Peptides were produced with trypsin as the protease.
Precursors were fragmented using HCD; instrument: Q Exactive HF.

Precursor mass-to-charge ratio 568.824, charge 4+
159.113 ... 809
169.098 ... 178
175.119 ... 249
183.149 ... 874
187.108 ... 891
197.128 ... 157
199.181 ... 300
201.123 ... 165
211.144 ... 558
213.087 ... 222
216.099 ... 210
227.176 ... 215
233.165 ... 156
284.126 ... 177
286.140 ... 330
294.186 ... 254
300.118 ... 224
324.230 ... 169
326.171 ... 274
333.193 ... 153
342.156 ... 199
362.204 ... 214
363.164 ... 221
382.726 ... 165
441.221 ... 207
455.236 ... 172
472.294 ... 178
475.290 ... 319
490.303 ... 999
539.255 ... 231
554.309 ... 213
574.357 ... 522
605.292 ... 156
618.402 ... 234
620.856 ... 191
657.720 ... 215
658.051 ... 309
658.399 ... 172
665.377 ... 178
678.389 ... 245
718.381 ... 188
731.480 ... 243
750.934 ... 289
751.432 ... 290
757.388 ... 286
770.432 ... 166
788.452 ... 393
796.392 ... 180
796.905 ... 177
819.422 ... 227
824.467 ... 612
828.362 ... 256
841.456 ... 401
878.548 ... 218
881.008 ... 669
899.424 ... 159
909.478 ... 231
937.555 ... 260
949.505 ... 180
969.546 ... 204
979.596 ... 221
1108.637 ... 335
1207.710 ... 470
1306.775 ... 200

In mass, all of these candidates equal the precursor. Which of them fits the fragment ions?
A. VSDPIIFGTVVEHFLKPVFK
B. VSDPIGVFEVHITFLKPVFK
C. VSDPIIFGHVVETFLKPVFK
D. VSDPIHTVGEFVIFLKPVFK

Option C. b and y ions matched: 12 for A, 11 for B, 16 for C and 11 for D.

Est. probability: 99%
Fragment ions:
| m/z | ion |
|---|---|
| 159.11 | a2 |
| 169.10 | b2-H2O |
| 187.11 | b2 |
| 197.13 | y3²⁺ |
| 284.13 | b3-H2O |
| 294.19 | y2 |
| 300.12 | int SDP |
| 324.23 | int PII |
| 326.17 | int DPI |
| 342.16 | int FGH |
| 472.29 | y4-H2O |
| 490.30 | y4 |
| 618.40 | y5 |
| 657.72 | y17³⁺ |
| 658.05 | y17³⁺ 13C |
| 665.38 | int PIIFGH |
| 731.48 | y6 |
| 750.93 | y13²⁺ |
| 751.43 | y13²⁺ 13C |
| 824.47 | y14²⁺ |
| 878.55 | y7 |
| 881.01 | y15²⁺ |
| 937.56 | y16²⁺ |
| 979.60 | y8 |
| 1108.64 | y9 |
| 1207.71 | y10 |
| 1306.78 | y11 |
Another precursor seems to contribute: TNFIELAQDVVLNTK [z=3] - b2 216.10, y3 362.20, b3 363.16, y4 475.29, y5 574.36, b5 605.29, b6 718.38, y7 788.45